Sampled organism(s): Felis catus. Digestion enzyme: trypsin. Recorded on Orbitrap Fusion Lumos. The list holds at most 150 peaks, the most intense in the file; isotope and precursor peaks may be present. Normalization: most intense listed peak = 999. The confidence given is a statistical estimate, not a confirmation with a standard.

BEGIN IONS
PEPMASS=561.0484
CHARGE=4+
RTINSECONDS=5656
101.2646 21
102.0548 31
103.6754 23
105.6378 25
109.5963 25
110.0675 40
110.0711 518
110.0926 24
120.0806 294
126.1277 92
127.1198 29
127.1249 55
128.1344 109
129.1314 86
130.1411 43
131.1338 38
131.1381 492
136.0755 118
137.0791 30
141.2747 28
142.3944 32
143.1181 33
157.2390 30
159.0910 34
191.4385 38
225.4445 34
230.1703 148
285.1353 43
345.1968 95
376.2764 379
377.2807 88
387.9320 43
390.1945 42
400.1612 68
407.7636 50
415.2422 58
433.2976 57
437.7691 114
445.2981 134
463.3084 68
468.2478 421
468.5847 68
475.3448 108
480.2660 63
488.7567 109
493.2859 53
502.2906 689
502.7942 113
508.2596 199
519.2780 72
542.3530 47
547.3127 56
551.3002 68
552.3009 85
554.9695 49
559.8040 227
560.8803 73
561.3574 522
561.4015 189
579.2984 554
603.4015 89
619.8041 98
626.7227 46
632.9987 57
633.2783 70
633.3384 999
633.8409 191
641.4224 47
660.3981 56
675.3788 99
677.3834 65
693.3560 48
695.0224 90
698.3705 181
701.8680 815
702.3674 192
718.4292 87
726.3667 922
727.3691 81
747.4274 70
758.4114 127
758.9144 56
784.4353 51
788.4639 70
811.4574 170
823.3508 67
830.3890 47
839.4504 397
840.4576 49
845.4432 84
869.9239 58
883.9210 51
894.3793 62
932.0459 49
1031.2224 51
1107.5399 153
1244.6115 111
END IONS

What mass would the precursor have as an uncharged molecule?
(m/z − 1.00728) × 4 = 2240.164 Da.

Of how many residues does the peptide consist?
Residues: 15.

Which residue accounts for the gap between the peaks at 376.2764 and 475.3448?
Gap: 99.0684 | Match: valine (V) | Residue mass: 99.0684

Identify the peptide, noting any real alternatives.
[+229.1629]-DYAFIHFDERDGAVK[+229.1629]
Est. probability: 99%
Competing matches: none found

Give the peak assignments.
imm. E 102.0548, imm. H 110.0711, imm. F 120.0806, reporter ion 126.1277, reporter ion 127.1198, reporter ion 127.1249, reporter ion 128.1344, reporter ion 129.1314, reporter ion 130.1411, reporter ion 131.1338, reporter ion 131.1381, imm. Y 136.0755, imm. Y iso1 137.0791, tag ion 230.1703, int(HF) 285.1353, b1 345.1968, y1 376.2764, y1 iso1 377.2807, int(HFD) 400.1612, y6^2 437.7691, y10^3 468.2478, y10^3 iso1 468.5847, y2 475.3448, a2 480.2660, b6^2 488.7567, y7-18^2 493.2859, y7^2 502.2906, y7^2 iso1 502.7942, b2 508.2596, a3 551.3002, y12^3 554.9695, b3 579.2984, y4 603.4015, b8^2 619.8041, y14^3 632.9987, y9^2 633.3384, y9^2 iso1 633.8409, y10-17^2 693.3560, a4 698.3705, y10^2 701.8680, y10^2 iso1 702.3674, y5 718.4292, b4 726.3667, b4 iso1 727.3691, y11^2 758.4114, y11^2 iso1 758.9144, a5 811.4574, b5 839.4504, b5 iso1 840.4576, b13^2 883.9210

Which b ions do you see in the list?
b1, b2, b3, b4, b5, b6, b8 and b13.

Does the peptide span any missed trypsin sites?
Total missed: 1 (after R10).

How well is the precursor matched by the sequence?
Error +0.6 ppm vs. calculated m/z 561.0481.

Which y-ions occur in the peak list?
y1, y2, y4, y5, y6, y7, y9, y10, y11, y12 and y14.